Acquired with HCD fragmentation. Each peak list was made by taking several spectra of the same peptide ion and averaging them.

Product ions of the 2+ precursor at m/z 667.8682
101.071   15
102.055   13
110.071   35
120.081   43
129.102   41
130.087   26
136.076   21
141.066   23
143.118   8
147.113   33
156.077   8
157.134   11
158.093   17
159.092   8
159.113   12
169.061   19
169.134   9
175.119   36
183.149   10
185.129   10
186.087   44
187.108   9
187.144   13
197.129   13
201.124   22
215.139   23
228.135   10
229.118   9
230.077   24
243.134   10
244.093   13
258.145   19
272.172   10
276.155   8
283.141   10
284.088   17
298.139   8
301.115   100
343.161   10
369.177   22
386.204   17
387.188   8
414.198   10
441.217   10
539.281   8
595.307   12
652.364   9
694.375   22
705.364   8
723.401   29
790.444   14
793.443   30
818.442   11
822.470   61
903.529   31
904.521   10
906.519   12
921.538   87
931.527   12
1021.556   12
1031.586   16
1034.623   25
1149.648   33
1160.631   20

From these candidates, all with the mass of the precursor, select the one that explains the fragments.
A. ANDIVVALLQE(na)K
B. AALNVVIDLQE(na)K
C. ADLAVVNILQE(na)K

Option A. b and y ions matched in the spectrum: 12 for A, 3 for B and 4 for C.

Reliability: 99%
Interpreted peaks: 147.113 [y1], 298.139 [y2], 539.281 [y4], 652.364 [y5], 723.401 [y6], 822.470 [y7], 921.538 [y8], 1034.623 [y9], 1149.648 [y10], 186.087 [b2], 301.115 [b3], 414.198 [b4], 129.102 [y1-H2O], 130.087 [y1-NH3], 903.529 [y8-H2O], 904.521 [y8-NH3], 169.061 [b2-NH3], 284.088 [b3-NH3], 595.307 [b6-NH3], 158.093 [a2], 386.204 [a4], 157.134 [int AL-CO], 185.129 [int AL], 201.124 [int DI-CO], 229.118 [int DI], 230.077 [int ND], 343.161 [int NDI], 101.071 [imm(Q)]